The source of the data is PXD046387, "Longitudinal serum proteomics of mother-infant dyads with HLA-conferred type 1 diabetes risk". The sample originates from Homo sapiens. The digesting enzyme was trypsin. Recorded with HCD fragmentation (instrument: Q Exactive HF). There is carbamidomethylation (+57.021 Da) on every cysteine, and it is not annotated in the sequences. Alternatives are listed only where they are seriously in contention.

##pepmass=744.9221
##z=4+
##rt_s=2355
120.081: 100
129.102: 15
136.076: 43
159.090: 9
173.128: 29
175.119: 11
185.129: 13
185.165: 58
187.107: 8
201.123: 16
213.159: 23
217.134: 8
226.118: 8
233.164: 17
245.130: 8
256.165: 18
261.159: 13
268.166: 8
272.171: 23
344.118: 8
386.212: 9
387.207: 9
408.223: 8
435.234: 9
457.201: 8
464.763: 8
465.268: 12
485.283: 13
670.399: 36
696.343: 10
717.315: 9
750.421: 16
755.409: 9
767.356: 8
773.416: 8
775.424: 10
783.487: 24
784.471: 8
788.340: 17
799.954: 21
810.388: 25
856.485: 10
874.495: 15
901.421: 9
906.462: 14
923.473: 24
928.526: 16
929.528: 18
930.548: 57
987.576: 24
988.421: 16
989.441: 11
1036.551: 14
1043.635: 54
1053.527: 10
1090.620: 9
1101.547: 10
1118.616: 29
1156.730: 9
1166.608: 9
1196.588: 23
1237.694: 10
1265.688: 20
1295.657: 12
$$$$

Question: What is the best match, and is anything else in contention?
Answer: LVFNRPFLMFIVDNNILFLGKVNRP - near certain, 99%

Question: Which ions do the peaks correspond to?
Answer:
ion	m/z
immonium F	120.081
a2+	185.165
y8+	930.548
y9+	1043.635
y6+	670.399
b9+	1118.616
y7+	783.487
b8+	987.576
y2+	272.171
b2+	213.159
y14++	799.954
b10+	1265.688
internal FL-CO	233.164
y13++	750.421
b7+	874.495
internal FL	261.159
y4+	485.283
b21-H2O++	1237.694
y3+	386.212
a9+	1090.620
y10+	1156.730
internal DNN	344.118
internal PF-CO	217.134
internal PF	245.130
internal DNNI	457.201

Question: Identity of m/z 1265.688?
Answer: Ion b10+ is the peak at m/z 1265.688: the first 10 residues (LVFNRPFLMF), charge 1+.

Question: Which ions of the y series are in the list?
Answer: y2, y3, y4, y6, y7, y8, y9, y10, y13 and y14.

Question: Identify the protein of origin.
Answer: Plasma serine protease inhibitor (SERPINA5, P05154), residues 382 to 406.